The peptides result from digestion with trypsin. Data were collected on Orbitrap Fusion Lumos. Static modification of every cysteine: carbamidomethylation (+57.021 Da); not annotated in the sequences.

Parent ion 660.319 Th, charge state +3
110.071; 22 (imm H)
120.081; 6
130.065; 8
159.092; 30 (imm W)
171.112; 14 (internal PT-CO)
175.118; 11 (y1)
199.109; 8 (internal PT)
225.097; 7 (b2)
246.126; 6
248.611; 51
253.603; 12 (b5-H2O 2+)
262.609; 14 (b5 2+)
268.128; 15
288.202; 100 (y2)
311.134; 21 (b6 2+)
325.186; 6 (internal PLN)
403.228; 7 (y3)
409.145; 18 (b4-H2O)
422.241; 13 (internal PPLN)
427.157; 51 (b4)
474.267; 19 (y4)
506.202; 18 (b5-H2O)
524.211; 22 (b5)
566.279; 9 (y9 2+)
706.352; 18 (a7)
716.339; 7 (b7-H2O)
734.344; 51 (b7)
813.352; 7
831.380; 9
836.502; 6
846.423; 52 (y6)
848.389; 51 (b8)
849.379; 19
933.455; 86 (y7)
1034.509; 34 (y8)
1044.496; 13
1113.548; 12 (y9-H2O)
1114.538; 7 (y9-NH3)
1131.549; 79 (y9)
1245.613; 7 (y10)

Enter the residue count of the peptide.
A total of 17 residues.

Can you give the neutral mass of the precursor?
Computed: 1977.935 Da. Method: (m/z − 1.00728) × 3.

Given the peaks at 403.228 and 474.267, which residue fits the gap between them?
A difference of 71.039 is observed; it matches alanine (A), residue mass 71.037.

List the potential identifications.
1. HSDSPPLNPTSWWADLR (99%)

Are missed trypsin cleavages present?
No.

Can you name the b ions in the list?
b2, b4, b5, b6, b7 and b8.